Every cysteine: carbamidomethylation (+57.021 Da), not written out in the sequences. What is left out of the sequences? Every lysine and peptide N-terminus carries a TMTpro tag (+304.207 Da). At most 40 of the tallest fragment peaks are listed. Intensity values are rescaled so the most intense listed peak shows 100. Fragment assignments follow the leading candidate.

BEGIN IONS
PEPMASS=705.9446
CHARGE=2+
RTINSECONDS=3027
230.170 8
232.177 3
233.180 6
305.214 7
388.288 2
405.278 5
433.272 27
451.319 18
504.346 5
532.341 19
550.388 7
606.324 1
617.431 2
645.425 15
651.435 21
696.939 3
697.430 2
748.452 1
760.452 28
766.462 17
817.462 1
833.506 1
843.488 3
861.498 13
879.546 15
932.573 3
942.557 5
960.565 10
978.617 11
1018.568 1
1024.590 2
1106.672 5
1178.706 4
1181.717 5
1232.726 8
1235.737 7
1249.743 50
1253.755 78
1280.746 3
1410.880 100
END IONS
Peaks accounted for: 451.319 [y1]; 550.388 [y2]; 651.435 [y3]; 766.462 [y4]; 879.546 [y5]; 978.617 [y6]; 433.272 [b1]; 532.341 [b2]; 645.425 [b3]; 760.452 [b4]; 861.498 [b5]; 960.565 [b6]; 748.452 [y4-H2O]; 843.488 [b5-H2O]; 942.557 [b6-H2O]; 405.278 [a1]; 504.346 [a2]; 617.431 [a3]; 833.506 [a5]; 932.573 [a6]; 696.939 [p-H2O^2]; 697.430 [p-NH3^2]; 1410.880 [p]; 305.214 [whole tag]
Peptide call: QVIDTVK
Posterior probability: 0.99
Calculated monoisotopic mass: 1409.8739 Da
Error: +0.5 ppm
Cleavages seen: 6 of 6
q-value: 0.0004
Source protein: Syntaphilin (Snph, B5DF41)
Species: Rattus norvegicus
Neutral mass: 1409.875 Da

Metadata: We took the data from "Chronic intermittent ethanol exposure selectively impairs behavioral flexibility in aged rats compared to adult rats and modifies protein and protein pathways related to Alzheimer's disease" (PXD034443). Sample origin: Rattus norvegicus. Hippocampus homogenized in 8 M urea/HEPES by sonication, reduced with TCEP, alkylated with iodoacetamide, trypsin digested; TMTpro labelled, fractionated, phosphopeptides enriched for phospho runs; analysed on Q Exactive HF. Conditions of this sample: material: hippocampus; time: aged (70 weeks old at start); tmt mix: ethanol gavage and water gavage rats; fraction: 17. The protease used was trypsin. Measurements were performed with Q Exactive HF as the instrument.